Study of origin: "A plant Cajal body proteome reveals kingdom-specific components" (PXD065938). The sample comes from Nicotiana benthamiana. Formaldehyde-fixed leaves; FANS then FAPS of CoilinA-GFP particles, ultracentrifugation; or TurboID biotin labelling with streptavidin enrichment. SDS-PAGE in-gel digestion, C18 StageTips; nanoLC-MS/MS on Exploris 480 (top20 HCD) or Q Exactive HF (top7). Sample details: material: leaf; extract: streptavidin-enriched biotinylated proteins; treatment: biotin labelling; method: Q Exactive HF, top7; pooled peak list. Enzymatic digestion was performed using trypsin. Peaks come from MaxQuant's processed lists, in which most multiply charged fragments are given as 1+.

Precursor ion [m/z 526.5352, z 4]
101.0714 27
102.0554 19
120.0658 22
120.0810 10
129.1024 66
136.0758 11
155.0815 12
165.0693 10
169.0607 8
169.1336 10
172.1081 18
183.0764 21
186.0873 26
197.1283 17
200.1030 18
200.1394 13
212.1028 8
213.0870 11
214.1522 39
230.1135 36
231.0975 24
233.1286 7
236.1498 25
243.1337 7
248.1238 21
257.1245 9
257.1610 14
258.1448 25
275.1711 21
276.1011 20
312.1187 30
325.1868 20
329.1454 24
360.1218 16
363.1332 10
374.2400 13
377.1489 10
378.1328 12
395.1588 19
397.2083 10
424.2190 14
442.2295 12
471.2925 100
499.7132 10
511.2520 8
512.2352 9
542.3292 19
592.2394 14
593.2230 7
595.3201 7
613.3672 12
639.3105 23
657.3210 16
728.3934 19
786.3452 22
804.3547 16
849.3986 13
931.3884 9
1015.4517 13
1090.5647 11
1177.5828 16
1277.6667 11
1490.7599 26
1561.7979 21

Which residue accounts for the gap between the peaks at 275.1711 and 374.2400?
The two peaks differ by 99.0689; this matches valine (V), residue mass 99.0684.

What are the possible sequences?
ANAKPVKEDHVSVDAAPVQK
Probability correct: 0.99

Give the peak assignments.
101.0714 -> immonium Q | 102.0554 -> immonium E | 129.1024 -> y1-18 | 169.0607 -> b2-17 | 186.0873 -> b2 | 233.1286 -> b5-17^2+ | 236.1498 -> y4^2+ | 257.1245 -> b3 | 257.1610 -> y2-18 | 258.1448 -> y2-17 | 275.1711 -> y2 | 325.1868 -> internal-PVQ | 374.2400 -> y3 | 471.2925 -> y4 | 542.3292 -> y5 | 595.3201 -> b11^2+ | 613.3672 -> y6 | 728.3934 -> y7 | 1090.5647 -> b10 | 1490.7599 -> b14 | 1561.7979 -> b15

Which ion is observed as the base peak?
The signal at m/z 471.2925 corresponds to y4, namely the last 4 residues (PVQK), charge 1+.

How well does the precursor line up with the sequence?
The mass error is -0.2 ppm, as the calculated m/z is 526.5353.